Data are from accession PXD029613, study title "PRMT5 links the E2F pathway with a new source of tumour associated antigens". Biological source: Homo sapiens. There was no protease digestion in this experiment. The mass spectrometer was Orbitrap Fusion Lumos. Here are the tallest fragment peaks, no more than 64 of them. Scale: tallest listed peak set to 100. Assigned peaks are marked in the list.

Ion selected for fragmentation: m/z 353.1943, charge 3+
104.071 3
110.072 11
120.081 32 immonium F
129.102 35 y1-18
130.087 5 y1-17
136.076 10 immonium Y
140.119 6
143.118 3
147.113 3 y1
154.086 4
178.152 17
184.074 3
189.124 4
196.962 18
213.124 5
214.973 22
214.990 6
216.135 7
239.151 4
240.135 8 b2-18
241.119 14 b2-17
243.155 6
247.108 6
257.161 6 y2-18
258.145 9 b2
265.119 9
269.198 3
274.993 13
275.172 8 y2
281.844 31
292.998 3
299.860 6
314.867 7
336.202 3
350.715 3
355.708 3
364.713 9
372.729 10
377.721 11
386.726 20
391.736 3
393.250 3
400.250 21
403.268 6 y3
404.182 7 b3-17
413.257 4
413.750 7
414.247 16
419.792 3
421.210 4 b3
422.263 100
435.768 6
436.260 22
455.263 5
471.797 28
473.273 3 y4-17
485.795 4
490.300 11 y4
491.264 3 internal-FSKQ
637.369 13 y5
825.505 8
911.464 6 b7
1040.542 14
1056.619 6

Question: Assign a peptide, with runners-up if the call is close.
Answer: KEYFSKQK (prob. 99%)